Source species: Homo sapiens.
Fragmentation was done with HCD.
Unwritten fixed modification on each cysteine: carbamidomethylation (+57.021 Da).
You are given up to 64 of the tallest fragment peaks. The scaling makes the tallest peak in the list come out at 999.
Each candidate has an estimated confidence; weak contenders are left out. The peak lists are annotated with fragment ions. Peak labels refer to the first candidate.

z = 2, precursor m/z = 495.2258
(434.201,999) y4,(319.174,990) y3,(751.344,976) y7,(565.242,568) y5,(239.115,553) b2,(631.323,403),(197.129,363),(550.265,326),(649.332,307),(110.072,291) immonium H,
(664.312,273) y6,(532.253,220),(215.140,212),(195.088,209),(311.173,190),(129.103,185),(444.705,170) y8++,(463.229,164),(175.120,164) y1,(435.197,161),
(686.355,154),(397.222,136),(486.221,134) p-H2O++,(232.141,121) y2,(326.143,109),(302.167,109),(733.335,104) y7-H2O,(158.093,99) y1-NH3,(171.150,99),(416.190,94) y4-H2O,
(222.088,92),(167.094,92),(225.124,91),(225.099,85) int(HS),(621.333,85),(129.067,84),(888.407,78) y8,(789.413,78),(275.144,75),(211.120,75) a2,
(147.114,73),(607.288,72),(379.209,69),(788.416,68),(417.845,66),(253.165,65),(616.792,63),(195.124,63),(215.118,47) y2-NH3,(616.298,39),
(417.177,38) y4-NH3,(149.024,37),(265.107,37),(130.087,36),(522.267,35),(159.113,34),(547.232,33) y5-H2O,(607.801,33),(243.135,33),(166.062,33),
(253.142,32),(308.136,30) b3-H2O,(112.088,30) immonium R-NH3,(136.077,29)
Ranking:
* THSVMDSGR | 0.90
Mass error: -2.6 ppm